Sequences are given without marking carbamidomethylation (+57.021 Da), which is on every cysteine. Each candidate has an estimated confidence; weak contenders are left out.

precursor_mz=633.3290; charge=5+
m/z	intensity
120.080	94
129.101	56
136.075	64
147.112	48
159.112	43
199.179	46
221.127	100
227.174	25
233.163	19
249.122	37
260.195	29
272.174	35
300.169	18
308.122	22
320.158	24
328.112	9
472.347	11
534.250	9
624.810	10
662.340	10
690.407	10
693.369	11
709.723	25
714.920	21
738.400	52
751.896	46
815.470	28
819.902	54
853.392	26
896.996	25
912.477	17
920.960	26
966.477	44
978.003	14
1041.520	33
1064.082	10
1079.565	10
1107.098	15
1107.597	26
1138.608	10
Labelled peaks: immonium F at 120.080; y(1)-H2O at 129.101; immonium Y at 136.075; y(1) at 147.112; LL-CO internal at 199.179; a(2) at 221.127; LL internal at 227.174; b(2) at 249.122; y(2) at 260.195; SGY internal at 308.122; b(3) at 320.158; y(4) at 472.347; b(5) at 534.250; y(19)^3+ at 738.400; y(14)^2+ at 815.470; y(15)^2+ at 896.996; b(19)^2+ at 1041.520; y(19)^2+ at 1107.098; y(19)^2+ isotope at 1107.597; y(10) at 1138.608
Match: TFAVDETSVSGYIYHKLLGHEVEDVIIK 90%
Elemental formula: C145H224N34O45 | Calculated mass: 3161.6285 Da | Precursor mass error: -6.3 ppm | Cleavages seen: 11 of 27 | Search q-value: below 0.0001 | Residues the ladder does not order: T1-F2, V4-D5, E6-V9, S10-I13, H15-L18, H20-D24, V25-I26

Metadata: Organism(s): Homo sapiens. The peptides result from digestion with trypsin. For these spectra the fragmentation method was HCD.